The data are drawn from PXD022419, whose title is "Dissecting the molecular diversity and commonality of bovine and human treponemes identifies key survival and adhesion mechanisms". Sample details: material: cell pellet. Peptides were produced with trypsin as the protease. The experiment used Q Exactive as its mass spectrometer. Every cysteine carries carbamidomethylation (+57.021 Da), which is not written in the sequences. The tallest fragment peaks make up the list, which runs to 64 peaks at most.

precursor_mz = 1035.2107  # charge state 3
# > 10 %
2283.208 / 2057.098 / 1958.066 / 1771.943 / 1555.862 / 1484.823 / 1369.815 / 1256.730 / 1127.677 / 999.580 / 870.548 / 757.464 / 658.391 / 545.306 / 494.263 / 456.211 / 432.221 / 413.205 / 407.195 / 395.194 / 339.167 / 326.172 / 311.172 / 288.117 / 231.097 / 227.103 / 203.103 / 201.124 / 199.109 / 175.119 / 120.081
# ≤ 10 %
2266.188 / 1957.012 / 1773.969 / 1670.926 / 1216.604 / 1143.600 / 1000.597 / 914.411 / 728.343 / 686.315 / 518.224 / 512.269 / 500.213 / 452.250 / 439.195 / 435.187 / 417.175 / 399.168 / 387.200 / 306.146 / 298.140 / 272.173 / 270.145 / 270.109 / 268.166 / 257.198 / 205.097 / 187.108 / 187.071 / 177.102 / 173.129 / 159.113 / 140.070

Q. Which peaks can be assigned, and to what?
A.
175.12	y1 +R
432.22	y3 +QE
545.31	y4 +I
658.39	y5 +L
757.46	y6 +V
870.55	y7 +L
999.58	y8 +E
1127.68	y9 +K
1256.73	y10 +E
1369.82	y11 +I
1484.82	y12 +D
1555.86	y13 +A
1670.93	y14 +D
1771.94	y15 +T
1958.07	y17 +SV
2057.10	y18 +V
2283.21	y20 +PE
231.10	b2 +TE
288.12	b3 +G
435.19	b4 +F
2266.19	y20-NH3
270.11	b3-H2O
417.18	b4-H2O
518.22	b5-H2O
203.10	a2
407.20	a4
159.11	int VS-CO
173.13	int TV-CO
177.10	int GF-CO
187.07	int EG
187.11	int VS
199.11	int PE-CO
201.12	int TV
205.10	int GF
227.10	int PE
306.15	int GFT
326.17	int VPE
413.21	int SVPE
512.27	int PEVSV
120.08	F immonium

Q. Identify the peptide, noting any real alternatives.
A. TEGFTVSVPEVSVTDADIEKELVLIQER
P(correct): 99%
Other possibilities: -

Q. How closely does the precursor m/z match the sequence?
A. The calculated m/z equals 1035.2064; accordingly, the error equals +4.2 ppm.

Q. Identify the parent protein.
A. Trigger factor (tig, A0AA87TGH7, Treponema medium), residues 127 to 154.

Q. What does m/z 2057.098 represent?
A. Peak m/z 2057.098 -> y18: the last 18 residues (VSVTDADIEKELVLIQER), charge 1+.